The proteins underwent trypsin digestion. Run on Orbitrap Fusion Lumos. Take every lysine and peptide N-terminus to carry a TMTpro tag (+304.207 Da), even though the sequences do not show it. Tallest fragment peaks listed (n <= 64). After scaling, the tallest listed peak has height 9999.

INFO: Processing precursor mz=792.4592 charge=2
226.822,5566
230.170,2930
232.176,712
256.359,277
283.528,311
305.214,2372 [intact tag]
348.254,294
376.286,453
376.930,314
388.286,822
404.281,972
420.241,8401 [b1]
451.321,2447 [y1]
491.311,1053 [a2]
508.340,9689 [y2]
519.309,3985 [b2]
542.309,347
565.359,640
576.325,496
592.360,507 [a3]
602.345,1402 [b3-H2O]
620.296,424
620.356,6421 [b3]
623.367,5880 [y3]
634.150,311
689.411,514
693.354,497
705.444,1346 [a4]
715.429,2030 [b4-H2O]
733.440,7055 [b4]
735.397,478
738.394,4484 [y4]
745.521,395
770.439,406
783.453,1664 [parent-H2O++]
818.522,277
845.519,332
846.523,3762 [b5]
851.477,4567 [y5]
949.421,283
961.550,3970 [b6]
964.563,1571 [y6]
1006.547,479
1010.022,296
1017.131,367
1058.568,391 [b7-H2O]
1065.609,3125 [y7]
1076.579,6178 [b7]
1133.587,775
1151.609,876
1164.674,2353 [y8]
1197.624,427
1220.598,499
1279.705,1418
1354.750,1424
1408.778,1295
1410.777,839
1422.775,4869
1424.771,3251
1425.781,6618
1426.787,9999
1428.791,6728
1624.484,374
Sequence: DVTIIDDGK (prob. 99%)
Modified residues: only the fixed ones | Elemental formula: C57[13C]14H120N12[15N]4O23 | Calculated mass: 1582.9063 Da | Error: -1.6 ppm | Matched intensity: 59% | Bonds covered: 8 of 8 | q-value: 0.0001 | Measured neutral mass: 1582.904 Da | Order not fixed by the main ion series: none